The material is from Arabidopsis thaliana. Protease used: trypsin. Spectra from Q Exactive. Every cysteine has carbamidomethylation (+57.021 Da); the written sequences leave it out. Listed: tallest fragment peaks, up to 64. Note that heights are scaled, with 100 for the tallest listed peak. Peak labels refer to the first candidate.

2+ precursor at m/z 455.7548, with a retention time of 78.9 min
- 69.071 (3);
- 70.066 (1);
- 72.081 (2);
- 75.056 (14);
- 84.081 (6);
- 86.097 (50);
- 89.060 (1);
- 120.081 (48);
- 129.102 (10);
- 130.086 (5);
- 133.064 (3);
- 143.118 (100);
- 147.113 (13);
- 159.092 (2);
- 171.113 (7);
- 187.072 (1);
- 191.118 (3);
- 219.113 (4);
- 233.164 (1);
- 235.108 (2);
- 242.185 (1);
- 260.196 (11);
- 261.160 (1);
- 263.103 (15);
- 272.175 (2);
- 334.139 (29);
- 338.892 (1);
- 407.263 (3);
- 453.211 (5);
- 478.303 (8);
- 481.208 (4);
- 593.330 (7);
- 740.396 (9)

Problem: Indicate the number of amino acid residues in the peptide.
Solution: 8 residues in total.

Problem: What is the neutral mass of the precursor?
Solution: In daltons, 909.495, from (m/z − 1.00728) × 2.

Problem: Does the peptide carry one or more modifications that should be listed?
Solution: The answer is no.

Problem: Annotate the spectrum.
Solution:
147.11,y1 +K
260.20,y2 +L
407.26,y3 +F
478.30,y4 +A
593.33,y5 +D
740.40,y6 +F
171.11,b2 +GI
129.10,y1-H2O
130.09,y1-NH3
242.19,y2-H2O
143.12,a2
187.07,int(DA)
191.12,int(AF-CO)
219.11,int(AF)
233.16,int(IF-CO)
235.11,int(FD-CO)
261.16,int(IF)
263.10,int(FD)
334.14,int(FDA)
481.21,int(FDAF)
84.08,K-NH3 immonium
86.10,L/I immonium
120.08,F immonium

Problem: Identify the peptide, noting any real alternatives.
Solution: GIFDAFLK
Confidence in the match: 99%
Alternatives: n/a

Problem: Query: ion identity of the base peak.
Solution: mz=143.118; ion=a2; description=the first 2 residues (GI), charge 1+, minus CO

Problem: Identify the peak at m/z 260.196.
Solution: The ion y2 gives the peak at m/z 260.196; it corresponds to the last 2 residues (LK), charge 1+.

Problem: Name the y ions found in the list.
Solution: y1, y2, y3, y4, y5 and y6.

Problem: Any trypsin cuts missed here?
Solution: No, none.